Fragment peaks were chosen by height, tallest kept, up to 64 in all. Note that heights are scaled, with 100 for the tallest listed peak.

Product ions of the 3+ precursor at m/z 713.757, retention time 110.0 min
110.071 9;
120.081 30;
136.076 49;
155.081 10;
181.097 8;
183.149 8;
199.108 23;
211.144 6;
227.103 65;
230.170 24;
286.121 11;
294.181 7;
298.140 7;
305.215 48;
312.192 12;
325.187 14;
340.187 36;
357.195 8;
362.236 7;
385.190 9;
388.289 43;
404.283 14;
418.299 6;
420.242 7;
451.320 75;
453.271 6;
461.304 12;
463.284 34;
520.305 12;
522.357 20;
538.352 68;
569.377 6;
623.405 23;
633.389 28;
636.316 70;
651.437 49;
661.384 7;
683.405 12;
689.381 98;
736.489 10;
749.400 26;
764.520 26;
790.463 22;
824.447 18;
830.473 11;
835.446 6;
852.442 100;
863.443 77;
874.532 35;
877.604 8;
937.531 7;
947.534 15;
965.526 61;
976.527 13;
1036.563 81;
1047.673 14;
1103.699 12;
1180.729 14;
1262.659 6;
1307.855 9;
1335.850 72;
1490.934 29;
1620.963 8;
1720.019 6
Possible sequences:
- [TMTpro]-GTPEYLAPEIILSK[TMTpro] (confidence 0.99)
Calculated monoisotopic mass: 2138.2484 Da
Residues the ladder does not order: P8-E9
Peak assignments:
136.076  Y immonium
181.097  TP-H2O internal
199.108  TP internal
227.103  PE internal
298.140  APE internal
305.215  intact tag
340.187  PEI internal
362.236  b_1
451.320  y_1
453.271  PEII internal
463.284  b_2
538.352  y_2
651.437  y_3
661.384  a_4
689.381  b_4
764.520  y_4
790.463  y_11^2
824.447  a_5
830.473  y_12-NH3^2
852.442  b_5
877.604  y_5
937.531  a_6
965.526  b_6
1036.563  b_7
1103.699  y_7
1262.659  b_9

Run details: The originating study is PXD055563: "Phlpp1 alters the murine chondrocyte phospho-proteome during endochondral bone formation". Taxonomy: Mus musculus. Sample conditions: material: chondrocytes; extract: total protein (unenriched); fraction: 07. Digestion of the proteins employed trypsin. Spectra were acquired on Orbitrap Fusion Lumos.